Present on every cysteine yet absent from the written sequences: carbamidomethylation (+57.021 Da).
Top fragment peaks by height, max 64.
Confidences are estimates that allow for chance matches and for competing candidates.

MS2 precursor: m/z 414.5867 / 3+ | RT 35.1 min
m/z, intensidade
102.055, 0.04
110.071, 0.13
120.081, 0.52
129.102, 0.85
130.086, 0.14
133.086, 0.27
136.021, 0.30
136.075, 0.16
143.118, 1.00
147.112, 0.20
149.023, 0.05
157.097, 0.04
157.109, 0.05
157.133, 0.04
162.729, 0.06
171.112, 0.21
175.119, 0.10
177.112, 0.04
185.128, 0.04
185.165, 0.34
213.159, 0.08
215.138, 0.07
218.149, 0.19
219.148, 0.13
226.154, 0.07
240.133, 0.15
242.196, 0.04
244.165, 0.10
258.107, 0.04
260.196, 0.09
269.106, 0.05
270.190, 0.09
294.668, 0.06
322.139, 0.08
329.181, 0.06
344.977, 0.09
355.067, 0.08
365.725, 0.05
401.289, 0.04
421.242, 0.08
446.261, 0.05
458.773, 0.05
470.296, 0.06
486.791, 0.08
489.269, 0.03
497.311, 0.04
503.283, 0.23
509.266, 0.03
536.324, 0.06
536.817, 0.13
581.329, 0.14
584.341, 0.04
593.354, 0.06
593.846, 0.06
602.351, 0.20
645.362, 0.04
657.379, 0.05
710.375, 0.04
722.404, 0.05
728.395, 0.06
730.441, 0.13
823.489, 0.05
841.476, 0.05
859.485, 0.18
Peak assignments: 147.11 = y1 | 218.15 = y2 | 446.26 = y4 | 503.28 = y5 | 602.35 = y6 | 730.44 = y7 | 365.73 = y7++ | 859.49 = y8 | 486.79 = y9++ | 536.32 = y10++ | 171.11 = b2 | 129.10 = y1-H2O | 130.09 = y1-NH3 | 329.18 = y3-H2O | 584.34 = y6-H2O | 841.48 = y8-H2O | 421.24 = y8-H2O++ | 143.12 = a2 | 470.30 = internal VLEK | 102.06 = imm(E)
Top hit: GIVLEKVGVEAK
Posterior probability: 0.99
Modifications: none
Bonds covered: 9 of 11
Protein match: Small ribosomal subunit protein uS12 (RPS23, P62266)
Protein positions: 49-60
Taxon: Homo sapiens

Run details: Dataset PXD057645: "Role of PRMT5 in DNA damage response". Sampled organism(s): Homo sapiens. Protease for the digest: trypsin. Note that the data were acquired on Orbitrap Exploris 240 with HCD fragmentation.